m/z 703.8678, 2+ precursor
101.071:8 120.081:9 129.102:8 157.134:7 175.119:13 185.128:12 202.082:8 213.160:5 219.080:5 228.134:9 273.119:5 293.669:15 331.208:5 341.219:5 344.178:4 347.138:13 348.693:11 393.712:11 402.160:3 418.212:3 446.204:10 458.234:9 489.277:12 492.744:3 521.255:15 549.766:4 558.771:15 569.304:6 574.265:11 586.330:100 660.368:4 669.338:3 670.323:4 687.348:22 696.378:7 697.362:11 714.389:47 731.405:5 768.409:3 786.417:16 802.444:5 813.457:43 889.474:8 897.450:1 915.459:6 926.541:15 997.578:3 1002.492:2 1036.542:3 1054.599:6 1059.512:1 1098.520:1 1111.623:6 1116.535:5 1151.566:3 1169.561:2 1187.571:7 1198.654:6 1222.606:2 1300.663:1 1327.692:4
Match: LAADFSAATLDVGR
How sure: high
Could also be: none found
PTMs: none | Molecular formula: C61H99N17O21 | Calculated monoisotopic mass: 1405.7201 Da | Intensity explained: 13% | Cleavages seen: 9 of 13 | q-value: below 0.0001
Explained peaks:
  175.12 y1
  331.21 y3
  660.37 y6
  731.41 y7
  802.44 y8
  889.47 y9
  1036.54 y10
  1151.57 y11
  1222.61 y12
  185.13 b2
  157.13 a2
  120.08 Imm-F

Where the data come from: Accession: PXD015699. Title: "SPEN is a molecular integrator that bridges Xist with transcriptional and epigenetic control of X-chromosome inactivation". The material is from Mus musculus. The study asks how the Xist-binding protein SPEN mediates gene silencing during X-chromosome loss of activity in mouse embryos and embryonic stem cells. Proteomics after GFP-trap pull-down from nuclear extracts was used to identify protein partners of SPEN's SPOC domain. Experimental condition: material: nuclear extract; extract: GFP-trap immunoprecipitate. Enzyme: trypsin. MS instrument: Q Exactive HF-X | fragmentation: HCD.